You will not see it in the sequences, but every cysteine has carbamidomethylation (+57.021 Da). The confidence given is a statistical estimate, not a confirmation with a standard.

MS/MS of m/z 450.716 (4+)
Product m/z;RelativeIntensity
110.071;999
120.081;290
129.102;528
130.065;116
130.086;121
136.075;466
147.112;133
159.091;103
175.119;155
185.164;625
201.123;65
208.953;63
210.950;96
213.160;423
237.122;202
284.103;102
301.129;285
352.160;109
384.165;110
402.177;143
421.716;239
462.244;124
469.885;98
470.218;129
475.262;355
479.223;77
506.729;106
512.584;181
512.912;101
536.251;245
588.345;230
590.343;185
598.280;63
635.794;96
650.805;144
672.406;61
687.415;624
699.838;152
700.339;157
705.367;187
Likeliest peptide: TYHVDINDHDWTRK [high, 99%]
PTMs: none
Calculated mass: 1798.8387 Da
Bonds covered: 8 of 13
From protein: Semenogelin-2 (SEMG2, Q02383)
Species: Homo sapiens
Precursor neutral mass: 1798.835 Da
Stretches of unproven order: T1-Y2, V4-I6, W11-R13
Peaks accounted for:
110.071 → immonium H
129.102 → y1-H2O
130.086 → y1-NH3
136.075 → immonium Y
147.112 → y1
159.091 → immonium W
237.122 → a2
301.129 → internal YH
352.160 → internal HVD
384.165 → b3-H2O
402.177 → b3
421.716 → y6^2
470.218 → y7-H2O^2
479.223 → y7^2
512.584 → y12^3
536.251 → y8^2
590.343 → y4
699.838 → y11^2
700.339 → y11^2 13C
705.367 → y5

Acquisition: Derived from Homo sapiens. Sample conditions: material: ejaculated spermatozoa. The technique used to fragment the peptides was HCD.